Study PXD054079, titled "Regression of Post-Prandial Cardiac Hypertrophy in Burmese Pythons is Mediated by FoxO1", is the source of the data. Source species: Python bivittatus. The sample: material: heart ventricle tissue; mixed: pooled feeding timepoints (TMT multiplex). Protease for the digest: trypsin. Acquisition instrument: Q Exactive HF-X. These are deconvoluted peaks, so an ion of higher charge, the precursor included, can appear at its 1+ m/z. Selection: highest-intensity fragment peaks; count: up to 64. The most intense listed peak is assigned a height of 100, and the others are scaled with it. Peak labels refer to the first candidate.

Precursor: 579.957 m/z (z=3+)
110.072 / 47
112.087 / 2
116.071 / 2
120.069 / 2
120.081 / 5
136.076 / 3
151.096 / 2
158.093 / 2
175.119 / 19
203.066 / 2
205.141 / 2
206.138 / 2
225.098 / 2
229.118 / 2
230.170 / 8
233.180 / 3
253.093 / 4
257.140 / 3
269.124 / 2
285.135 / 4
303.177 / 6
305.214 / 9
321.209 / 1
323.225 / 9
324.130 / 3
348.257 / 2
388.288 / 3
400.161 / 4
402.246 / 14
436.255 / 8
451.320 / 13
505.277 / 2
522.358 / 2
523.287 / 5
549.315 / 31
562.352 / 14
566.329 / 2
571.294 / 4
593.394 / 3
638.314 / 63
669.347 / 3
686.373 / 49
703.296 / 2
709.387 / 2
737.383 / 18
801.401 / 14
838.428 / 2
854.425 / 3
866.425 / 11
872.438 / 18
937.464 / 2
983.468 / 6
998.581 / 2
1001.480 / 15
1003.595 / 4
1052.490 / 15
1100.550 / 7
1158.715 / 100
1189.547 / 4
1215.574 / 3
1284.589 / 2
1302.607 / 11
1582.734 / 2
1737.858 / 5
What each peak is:
mz,ion
175.119,y1 +R
303.177,y2 +Q
402.246,y3 +V
549.315,y4 +F
686.373,y5 +H
801.401,y6 +D
872.438,y7 +A
1001.480,y8 +E
1100.550,y9 +V
1215.574,y10 +D
1302.607,y11 +S
436.255,b1 +[TMTpro]-M
523.287,b2 +S
638.314,b3 +D
737.383,b4 +V
866.425,b5 +E
937.464,b6 +A
1052.490,b7 +D
1189.547,b8 +H
158.093,y1-17
669.347,y5-17
854.425,y7-18
983.468,y8-18
1284.589,y11-18
505.277,b2-18
709.387,a4
838.428,a5
1737.858,prec
203.066,int. SD
225.098,int. DH-28
229.118,int. VE
253.093,int. DH
257.140,int. HF-28
285.135,int. HF
324.130,int. ADH
400.161,int. DHF
110.072,imm. H
112.087,imm. R-17
120.081,imm. F
305.214,cleaved tag
Call: [TMTpro]-MSDVEADHFVQR
Reliability: 99%
Other contenders: none
Modified residues: a TMTpro tag on the N-terminus
Elemental formula: C68[13C]7H117N19[15N]2O24S
Intensity explained: 70%
Backbone bonds with an ion: 11 of 11
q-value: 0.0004
Precursor neutral mass: 1736.849 Da
Stretches of unproven order: none